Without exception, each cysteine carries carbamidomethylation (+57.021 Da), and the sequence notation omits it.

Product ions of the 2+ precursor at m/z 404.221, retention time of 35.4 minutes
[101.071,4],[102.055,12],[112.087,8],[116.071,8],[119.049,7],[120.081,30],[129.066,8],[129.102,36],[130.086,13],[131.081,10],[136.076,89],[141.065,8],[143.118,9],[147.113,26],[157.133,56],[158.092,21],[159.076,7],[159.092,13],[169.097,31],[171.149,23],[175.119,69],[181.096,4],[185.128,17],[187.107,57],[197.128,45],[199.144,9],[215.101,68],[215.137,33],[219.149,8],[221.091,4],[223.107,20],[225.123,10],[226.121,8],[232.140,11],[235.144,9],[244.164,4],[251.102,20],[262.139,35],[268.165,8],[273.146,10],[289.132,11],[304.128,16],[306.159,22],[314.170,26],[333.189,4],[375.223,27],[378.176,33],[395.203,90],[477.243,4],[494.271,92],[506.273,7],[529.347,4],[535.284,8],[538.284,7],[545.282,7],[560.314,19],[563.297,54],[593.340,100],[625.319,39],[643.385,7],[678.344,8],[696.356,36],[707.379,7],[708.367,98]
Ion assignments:
- 175.119: y1
- 232.140: y2
- 395.203: y3
- 494.271: y4
- 593.340: y5
- 708.367: y6
- 215.101: b2
- 314.170: b3
- 158.092: y1-NH3
- 378.176: y3-NH3
- 477.243: y4-NH3
- 187.107: a2
- 171.149: internal VV-CO
- 199.144: internal VV
- 221.091: internal YG
- 112.087: imm. R-NH3
- 136.076: imm. Y
Sequence: VDVVYGR
Confidence: confident, 99%
Mods: none | Chemical formula: C36H58N10O11 | Calculated monoisotopic mass: 806.4287 Da | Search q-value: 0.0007 | Order not shown by the fragments: none

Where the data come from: Species: Chlorella vulgaris. Sample conditions: material: whole cells; treatment: spark discharge; extract: pellet; time: directly processed. The proteins underwent trypsin digestion. The peptide ions were fragmented by HCD; the mass spectrometer was Q Exactive.